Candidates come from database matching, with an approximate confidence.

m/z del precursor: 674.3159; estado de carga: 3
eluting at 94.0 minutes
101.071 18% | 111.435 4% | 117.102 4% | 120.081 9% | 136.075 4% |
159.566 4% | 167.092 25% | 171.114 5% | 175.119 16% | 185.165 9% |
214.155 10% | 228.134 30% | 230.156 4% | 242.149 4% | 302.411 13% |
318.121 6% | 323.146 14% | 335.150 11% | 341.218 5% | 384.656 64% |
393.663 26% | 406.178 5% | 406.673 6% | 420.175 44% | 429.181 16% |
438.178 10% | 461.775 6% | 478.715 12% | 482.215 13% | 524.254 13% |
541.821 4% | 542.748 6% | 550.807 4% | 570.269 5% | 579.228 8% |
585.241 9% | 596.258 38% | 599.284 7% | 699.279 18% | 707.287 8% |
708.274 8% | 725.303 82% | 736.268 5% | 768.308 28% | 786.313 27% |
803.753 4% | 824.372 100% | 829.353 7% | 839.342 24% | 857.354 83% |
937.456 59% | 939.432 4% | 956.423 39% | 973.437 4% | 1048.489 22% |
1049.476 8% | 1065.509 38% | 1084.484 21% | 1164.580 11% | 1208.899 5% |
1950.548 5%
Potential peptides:
1. H[+57.0215]QDFNSAVQLVENFC[+57.0215]R (medium, 70%)
2. anything else (very low, 30%)
Precursor neutral mass: 2019.926 Da
Annotated peaks: 101.071 Q immonium | 120.081 F immonium | 159.566 y2-NH3 2+ | 167.092 a1 | 171.114 internal AV | 175.119 y1 | 214.155 internal QL-CO | 228.134 internal VQ | 242.149 internal QL | 318.121 y2-NH3 | 323.146 b2 | 335.150 y2 | 341.218 internal VQL | 384.656 b6-H2O 2+ | 393.663 b6 2+ | 420.175 b7-H2O 2+ | 429.181 b7 2+ | 438.178 b3 | 478.715 b8 2+ | 482.215 y3 | 524.254 y8-H2O 2+ | 542.748 b9 2+ | 579.228 y4-NH3 | 585.241 b4 | 596.258 y4 | 599.284 b10 2+ | 699.279 b5 | 707.287 y5-H2O | 708.274 y5-NH3 | 725.303 y5 | 768.308 b6-H2O | 786.313 b6 | 824.372 y6 | 829.353 a7 | 839.342 b7-H2O | 857.354 b7 | 937.456 y7 | 956.423 b8 | 1048.489 y8-NH3 | 1065.509 y8 | 1084.484 b9 | 1164.580 y9

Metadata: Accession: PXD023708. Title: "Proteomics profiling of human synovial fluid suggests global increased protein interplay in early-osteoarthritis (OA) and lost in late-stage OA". Species of origin: Homo sapiens. The proteins were cleaved with trypsin. These are HCD spectra acquired on Q Exactive HF-X.